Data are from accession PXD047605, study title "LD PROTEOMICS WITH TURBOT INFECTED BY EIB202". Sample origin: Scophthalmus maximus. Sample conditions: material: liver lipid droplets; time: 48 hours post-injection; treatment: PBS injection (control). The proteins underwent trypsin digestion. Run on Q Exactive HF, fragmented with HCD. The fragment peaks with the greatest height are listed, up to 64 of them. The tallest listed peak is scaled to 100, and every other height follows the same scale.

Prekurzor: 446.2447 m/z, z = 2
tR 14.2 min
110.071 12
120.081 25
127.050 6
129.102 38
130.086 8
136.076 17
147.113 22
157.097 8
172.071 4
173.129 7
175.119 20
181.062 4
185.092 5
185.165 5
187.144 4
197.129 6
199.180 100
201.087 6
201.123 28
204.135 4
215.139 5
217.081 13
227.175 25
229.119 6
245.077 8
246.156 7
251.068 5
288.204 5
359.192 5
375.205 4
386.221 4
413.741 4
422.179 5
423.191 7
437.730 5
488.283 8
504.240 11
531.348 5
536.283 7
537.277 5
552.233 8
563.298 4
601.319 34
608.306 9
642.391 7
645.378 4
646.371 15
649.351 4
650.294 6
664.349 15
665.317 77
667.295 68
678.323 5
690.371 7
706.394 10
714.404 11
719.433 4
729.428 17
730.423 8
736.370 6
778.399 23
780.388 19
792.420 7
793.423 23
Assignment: IILEM(+15.99)EK (confidence 65%); alternatively LLIEM(+15.99)EK (confidence 30%)
Measured neutral mass: 890.475 Da
Annotation (top candidate):
129.102,y1-H2O
130.086,y1-NH3
147.113,y1
199.180,a2
227.175,b2
359.192,y3-CH4SO
423.191,y3
437.730,parent-NH3²⁺
552.233,y4
601.319,y5-CH4SO
665.317,y5
714.404,y6-CH4SO
778.399,y6